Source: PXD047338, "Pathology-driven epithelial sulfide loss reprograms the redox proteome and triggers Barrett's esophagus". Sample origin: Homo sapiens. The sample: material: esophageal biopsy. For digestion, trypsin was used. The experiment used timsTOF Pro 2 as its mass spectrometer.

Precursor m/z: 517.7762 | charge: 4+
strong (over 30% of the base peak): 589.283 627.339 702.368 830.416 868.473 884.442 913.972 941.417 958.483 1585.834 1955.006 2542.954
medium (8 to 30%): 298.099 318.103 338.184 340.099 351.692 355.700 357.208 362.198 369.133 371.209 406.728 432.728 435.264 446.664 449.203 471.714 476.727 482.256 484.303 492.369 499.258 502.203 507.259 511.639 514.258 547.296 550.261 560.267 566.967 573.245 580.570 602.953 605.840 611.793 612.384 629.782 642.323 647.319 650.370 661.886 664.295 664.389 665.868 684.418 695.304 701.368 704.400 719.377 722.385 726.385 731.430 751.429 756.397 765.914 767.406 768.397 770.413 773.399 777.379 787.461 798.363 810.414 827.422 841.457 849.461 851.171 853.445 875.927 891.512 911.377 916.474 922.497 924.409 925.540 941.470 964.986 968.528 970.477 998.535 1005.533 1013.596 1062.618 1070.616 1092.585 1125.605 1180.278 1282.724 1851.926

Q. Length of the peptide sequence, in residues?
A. It has 18 residues.

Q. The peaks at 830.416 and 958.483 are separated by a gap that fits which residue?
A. That is a gap of 128.067, so it matches glutamine (Q) (residue mass 128.059).

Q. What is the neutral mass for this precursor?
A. Mass (neutral) 2067.076 Da, computed as (m/z − 1.00728) × 4.

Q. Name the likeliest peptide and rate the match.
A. LGAELIREDIQGALHNYR
Est. probability: 0.99

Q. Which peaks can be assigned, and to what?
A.
338.184,y2
589.283,y4
702.368,y5
351.692,y5++
773.399,y6
830.416,y7
958.483,y8
849.461,y14++
913.972,y15++
1955.006,y17
941.470,y8-NH3
1092.585,b10-H2O
547.296,b10-NH3++
514.258,internal IRED

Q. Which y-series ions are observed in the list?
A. y2, y4, y5, y6, y7, y8, y14, y15 and y17.